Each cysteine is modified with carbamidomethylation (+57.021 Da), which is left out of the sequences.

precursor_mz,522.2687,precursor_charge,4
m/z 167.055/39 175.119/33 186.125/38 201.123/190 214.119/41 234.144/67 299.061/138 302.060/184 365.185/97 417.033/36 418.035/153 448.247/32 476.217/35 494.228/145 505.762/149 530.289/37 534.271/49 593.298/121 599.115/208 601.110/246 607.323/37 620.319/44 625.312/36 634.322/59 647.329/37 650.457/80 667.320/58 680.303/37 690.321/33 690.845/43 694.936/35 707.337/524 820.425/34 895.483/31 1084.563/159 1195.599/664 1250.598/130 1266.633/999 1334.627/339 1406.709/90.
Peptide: KLHHHELN[+0.9840]GQAINVEMSK (0.98)
Modifications: deamidation on N8
Theoretical neutral mass: 2085.0426 Da
Error: +1.5 ppm
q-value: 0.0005
Source protein: RNA-binding protein 14 (LOC113105742, A0A6P6PMF7)
Position in protein: 54-71
Annotation: 234.144: y2, 365.185: y3, 494.228: y4, 593.298: y5, 707.337: y6, 820.425: y7, 895.483: b7, 448.247: b7(2+), 505.762: b8(2+), 534.271: b9(2+), 1195.599: b10, 1266.633: b11, 647.329: b17(3+), 476.217: y4-H2O, 690.321: y6-NH3, 625.312: b11-NH3(2+), 186.125: internal NV-CO, 214.119: internal NV

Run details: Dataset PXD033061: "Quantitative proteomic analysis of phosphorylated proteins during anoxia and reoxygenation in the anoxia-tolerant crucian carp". The sample derives from Carassius carassius. The protease used was trypsin. Spectrometer: Q Exactive.